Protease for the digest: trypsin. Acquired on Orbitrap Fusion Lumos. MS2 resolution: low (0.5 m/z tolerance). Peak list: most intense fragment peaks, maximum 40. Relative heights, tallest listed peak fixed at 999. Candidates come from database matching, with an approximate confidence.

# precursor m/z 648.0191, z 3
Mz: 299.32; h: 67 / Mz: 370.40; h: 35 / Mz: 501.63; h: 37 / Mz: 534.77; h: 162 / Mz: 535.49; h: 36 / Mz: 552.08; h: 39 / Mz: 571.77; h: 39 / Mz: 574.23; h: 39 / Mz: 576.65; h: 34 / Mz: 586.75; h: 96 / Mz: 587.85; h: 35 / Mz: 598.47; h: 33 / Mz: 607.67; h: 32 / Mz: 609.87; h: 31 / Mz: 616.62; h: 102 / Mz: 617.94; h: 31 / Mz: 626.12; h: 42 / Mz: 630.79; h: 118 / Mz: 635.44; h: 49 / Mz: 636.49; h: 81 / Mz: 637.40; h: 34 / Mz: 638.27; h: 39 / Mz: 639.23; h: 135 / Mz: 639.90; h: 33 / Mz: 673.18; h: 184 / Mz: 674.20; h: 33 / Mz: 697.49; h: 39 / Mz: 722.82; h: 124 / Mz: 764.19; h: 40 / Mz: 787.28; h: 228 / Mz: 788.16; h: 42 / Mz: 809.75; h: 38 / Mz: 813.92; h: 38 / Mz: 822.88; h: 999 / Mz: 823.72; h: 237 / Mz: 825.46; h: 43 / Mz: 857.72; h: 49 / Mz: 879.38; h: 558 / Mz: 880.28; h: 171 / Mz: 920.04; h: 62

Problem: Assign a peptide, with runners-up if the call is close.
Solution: NAIAEVIETFDLPRPTR (99%)

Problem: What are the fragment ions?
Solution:
299.32 → b3
552.08 → y9(2+)
586.75 → y15(3+)
598.47 → b6
616.62 → y10(2+)
673.18 → y11(2+)
722.82 → y12(2+)
787.28 → y13(2+)
822.88 → y14(2+)
879.38 → y15(2+)

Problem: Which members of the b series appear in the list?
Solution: b3 and b6.

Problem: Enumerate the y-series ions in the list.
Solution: y9, y10, y11, y12, y13, y14 and y15.

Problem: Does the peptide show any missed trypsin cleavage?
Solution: No missed cleavages.

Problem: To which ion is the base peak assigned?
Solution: m/z 822.88 is labelled y14(2+), which refers to the last 14 residues (AEVIETFDLPRPTR), charge 2+.